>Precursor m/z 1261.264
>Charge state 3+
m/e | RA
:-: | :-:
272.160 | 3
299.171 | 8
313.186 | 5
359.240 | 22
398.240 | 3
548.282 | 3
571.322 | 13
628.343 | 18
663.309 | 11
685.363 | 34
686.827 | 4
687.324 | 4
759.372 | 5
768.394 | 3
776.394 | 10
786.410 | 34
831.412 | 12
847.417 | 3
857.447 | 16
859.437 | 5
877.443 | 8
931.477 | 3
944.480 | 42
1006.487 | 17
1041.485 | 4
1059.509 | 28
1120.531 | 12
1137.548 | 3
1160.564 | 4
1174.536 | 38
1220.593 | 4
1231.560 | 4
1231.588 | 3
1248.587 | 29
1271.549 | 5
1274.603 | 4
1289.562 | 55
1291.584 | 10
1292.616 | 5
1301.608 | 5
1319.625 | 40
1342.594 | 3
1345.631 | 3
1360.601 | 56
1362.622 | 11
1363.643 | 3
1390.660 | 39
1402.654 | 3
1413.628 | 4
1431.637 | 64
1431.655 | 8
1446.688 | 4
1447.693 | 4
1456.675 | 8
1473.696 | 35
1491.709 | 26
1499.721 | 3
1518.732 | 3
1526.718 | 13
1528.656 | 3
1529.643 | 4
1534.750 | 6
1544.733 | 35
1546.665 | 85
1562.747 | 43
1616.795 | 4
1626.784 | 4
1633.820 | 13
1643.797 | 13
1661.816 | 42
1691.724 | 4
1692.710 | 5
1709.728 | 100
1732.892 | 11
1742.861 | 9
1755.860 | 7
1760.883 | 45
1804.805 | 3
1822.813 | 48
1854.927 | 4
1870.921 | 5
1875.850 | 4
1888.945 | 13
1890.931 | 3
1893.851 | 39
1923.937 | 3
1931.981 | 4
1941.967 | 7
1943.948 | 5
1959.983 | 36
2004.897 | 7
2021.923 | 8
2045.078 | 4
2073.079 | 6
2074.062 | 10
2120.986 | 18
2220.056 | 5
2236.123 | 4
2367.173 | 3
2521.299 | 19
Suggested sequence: LYRDDLTENQAATAVVQALYDAADDDSATGGPDLAR
P(correct): 99%
Molecular formula: C159H249N45O62
Backbone bonds with an ion: 29 of 35
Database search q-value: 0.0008
Protein: Proteasome subunit beta (prcB, A0ABY3ZBB1)
Taxon: Streptomyces rimosus
Measured neutral mass: 3780.770 Da
Ion assignments:
1709.728 → y17
1546.665 → y16
1431.637 → y15
1360.601 → y14
1289.562 → y13
1822.813 → y18
1760.883 → b16
1562.747 → b14
944.480 → y10
1661.816 → b15
1319.625 → b11
1893.851 → y19
1390.660 → b12
1174.536 → y12
1959.983 → b18
1544.733 → b14-H2O
1473.696 → b13-H2O
685.363 → y7
786.410 → y8
1248.587 → b10
1059.509 → y11
1491.709 → b13
359.240 → y3
628.343 → y6
2120.986 → y21
1006.487 → b8
857.447 → y9
1643.797 → b15-H2O
571.322 → y5
1888.945 → b17
1633.820 → a15
831.412 → b15²⁺
1120.531 → b9
663.309 → b5
1732.892 → a16
776.394 → b6
1742.861 → b16-H2O
877.443 → b7
2021.923 → y20
299.171 → internal VQA
2004.897 → y20-NH3
1941.967 → b18-H2O
2073.079 → b19
1534.750 → a14
759.372 → b6-NH3
2220.056 → y22
1271.549 → y13-H2O
859.437 → b7-H2O
1692.710 → y17-NH3
1301.608 → b11-H2O
1870.921 → b17-H2O
313.186 → internal QAL
1413.628 → y15-H2O
687.324 → b12-NH3²⁺
1691.724 → y17-H2O
2045.078 → a19
1220.593 → a10
1529.643 → y16-NH3
1875.850 → y19-H2O
686.827 → b12-H2O²⁺
1931.981 → a18
2236.123 → b20
1231.560 → b10-NH3
1804.805 → y18-H2O
398.240 → internal AVVQ
1528.656 → y16-H2O
272.160 → internal TAV
1342.594 → y14-H2O
548.282 → b4

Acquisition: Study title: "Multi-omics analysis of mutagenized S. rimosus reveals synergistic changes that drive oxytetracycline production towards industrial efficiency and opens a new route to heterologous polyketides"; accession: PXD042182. The sample derives from Streptomyces rimosus subsp. rimosus. Conditions of this sample: material: cells. Protease used: trypsin. The peptides were measured on Q Exactive HF. Note that fragments of known charge are reported as if singly charged.